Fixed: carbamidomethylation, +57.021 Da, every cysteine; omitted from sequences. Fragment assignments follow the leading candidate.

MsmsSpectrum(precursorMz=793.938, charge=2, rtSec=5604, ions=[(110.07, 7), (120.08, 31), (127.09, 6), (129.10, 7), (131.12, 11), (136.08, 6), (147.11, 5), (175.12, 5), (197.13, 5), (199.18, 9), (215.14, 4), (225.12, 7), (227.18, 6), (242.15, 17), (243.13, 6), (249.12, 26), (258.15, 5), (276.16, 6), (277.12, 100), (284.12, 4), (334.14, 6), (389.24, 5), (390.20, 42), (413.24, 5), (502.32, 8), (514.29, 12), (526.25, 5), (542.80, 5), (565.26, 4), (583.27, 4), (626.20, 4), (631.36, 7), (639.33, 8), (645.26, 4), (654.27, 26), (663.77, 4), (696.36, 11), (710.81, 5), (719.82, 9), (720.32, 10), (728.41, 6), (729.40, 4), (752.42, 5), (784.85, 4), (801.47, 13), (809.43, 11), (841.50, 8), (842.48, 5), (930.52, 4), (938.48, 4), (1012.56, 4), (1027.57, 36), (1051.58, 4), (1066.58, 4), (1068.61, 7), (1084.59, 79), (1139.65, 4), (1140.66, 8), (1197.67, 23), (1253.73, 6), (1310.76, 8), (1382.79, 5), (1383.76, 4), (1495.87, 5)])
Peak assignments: [(147.11, "y1"), (276.16, "y2"), (389.24, "y3"), (502.32, "y4"), (631.36, "y5"), (801.47, "y7"), (930.52, "y8"), (1027.57, "y9"), (514.29, "y9^2"), (1084.59, "y10"), (542.80, "y10^2"), (1197.67, "y11"), (1310.76, "y12"), (277.12, "b2"), (390.20, "b3"), (129.10, "y1-H2O"), (258.15, "y2-H2O"), (1066.58, "y10-H2O"), (249.12, "a2"), (199.18, "internal LL-CO"), (215.14, "internal EL-CO"), (225.12, "internal EL-H2O"), (227.18, "internal LL"), (243.13, "internal EL"), (284.12, "internal GPE"), (413.24, "internal ELLG"), (526.25, "internal PEGLE"), (639.33, "internal PEGLEL"), (120.08, "imm. F")]
Hits:
  FELLGPEGLELIEK (confidence 99%)
Modified residues: none | Elemental formula: C74H119N15O23 | Matched intensity: 67% | Bond coverage: 11 of 13 | Source protein: Activating signal cointegrator 1 complex subunit 3 (ASCC3, Q8N3C0) | Residues: 269-282 | Order taken from the database: F1-E2, G8-L9

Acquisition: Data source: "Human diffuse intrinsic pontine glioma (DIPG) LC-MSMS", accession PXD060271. Sample organism: Homo sapiens. Experimental condition: material: cells; extract: anti-Flag immunoprecipitation. The digesting enzyme was trypsin. Instrument: Q Exactive HF, HCD.